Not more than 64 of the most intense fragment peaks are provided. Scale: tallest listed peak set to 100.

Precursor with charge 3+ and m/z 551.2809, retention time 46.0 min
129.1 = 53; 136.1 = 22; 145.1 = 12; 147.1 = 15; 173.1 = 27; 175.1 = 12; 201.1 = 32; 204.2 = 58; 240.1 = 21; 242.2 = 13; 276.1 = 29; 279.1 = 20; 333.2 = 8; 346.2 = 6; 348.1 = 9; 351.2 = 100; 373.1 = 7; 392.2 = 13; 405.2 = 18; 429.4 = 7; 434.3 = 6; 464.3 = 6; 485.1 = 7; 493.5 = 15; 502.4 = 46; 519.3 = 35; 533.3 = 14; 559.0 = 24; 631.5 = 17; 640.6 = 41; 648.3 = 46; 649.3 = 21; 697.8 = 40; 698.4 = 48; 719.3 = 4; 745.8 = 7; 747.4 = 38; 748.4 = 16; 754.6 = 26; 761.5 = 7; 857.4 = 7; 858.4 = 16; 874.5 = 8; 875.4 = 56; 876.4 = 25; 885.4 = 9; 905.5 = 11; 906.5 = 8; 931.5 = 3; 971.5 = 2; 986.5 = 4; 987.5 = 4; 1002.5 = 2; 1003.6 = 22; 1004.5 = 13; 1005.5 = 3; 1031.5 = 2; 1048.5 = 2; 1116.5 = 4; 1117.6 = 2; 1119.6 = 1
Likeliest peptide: GSLDYLKQVENETR
Assignment confidence: firm, 99%
PTMs: none
Molecular formula: C70H114N20O26
Bond coverage: 12 of 13
Species: Mus musculus
Order taken from the database: G1-S2
Matched peaks: 875.4 -> y7+; 648.3 -> y5+; 502.4 -> y8++; 640.6 -> y10++; 697.8 -> y11++; 747.4 -> y6+; 519.3 -> y4+; 276.1 -> y2+; 754.6 -> y12++; 876.4 -> y7+ 13C; 559.0 -> y9++; 136.1 -> immonium Y; 1003.6 -> y8+; 240.1 -> b3-H2O+; 405.2 -> y3+; 631.5 -> y10-H2O++ or b6-H2O+; 858.4 -> y7-NH3+; 748.4 -> y6+ 13C; 175.1 -> y1+; 145.1 -> b2+; 905.5 -> b8+; 906.5 -> b8+ 13C; 373.1 -> b4+; 429.4 -> y7-H2O++; 857.4 -> y7-H2O+; 987.5 -> b9-NH3+; 1116.5 -> y9+; 1117.6 -> y9+ 13C

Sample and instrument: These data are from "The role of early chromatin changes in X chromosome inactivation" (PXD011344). Species: Mus musculus. Nuclear extracts, anti-FLAG M2 magnetic bead IP, on-bead trypsin/LysC digestion, C18 StageTip desalting; nano-LC on 50 cm C18 column, 100 min gradient, Orbitrap Fusion with HCD fragmentation and ion trap MS2; label-free quantification. Conditions of this sample: strain: TX1072 female embryonic stem cell line or derived clone; material: embryonic stem cell nuclear extract; extract: anti-FLAG immunoprecipitation, on-bead digest. The protein sample was treated with trypsin for digestion. Data were collected with HCD fragmentation on Orbitrap Fusion. Low-resolution MS/MS; allow 0.5 m/z on fragment masses.